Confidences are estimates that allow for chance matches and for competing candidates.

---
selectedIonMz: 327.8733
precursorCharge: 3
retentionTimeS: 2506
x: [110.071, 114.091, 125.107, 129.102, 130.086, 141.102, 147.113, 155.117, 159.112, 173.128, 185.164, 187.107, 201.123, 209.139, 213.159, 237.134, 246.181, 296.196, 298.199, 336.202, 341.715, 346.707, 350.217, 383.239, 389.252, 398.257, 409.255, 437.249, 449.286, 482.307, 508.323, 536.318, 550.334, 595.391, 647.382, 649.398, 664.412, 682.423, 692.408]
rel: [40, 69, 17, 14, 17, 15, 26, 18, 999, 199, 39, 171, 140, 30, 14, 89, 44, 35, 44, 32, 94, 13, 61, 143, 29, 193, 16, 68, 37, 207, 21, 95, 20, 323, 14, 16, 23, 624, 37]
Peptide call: SVLSLVHVK (confidence 0.99)
Chemical formula: C45H80N12O12
Calculated mass: 980.6019 Da
Explained intensity: 91%
Bond coverage: 7 of 8
From protein: C-Jun-amino-terminal kinase-interacting protein 3 (MAPK8IP3, Q9UPT6)
Species: Homo sapiens
Fragment assignments: 159.112 [a2], 682.423 [y6], 595.391 [y5], 482.307 [y4], 173.128 [int. LS-CO], 398.257 [y7²⁺], 187.107 [b2], 383.239 [y3], 201.123 [int. LS], 341.715 [y6²⁺], 237.134 [int. VH], 437.249 [int. SLVH], 350.217 [int. LVH], 246.181 [y2], 298.199 [y5²⁺], 110.071 [Imm-H], 185.164 [int. VL-CO], 449.286 [int. LVHV], 336.202 [int. VHV], 209.139 [int. VH-CO], 389.252 [y7-H2O²⁺], 147.113 [y1], 664.412 [y6-H2O], 130.086 [y1-NH3], 129.102 [y1-H2O], 213.159 [int. VL]

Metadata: Taxonomy: Homo sapiens. Peptides were fragmented with HCD.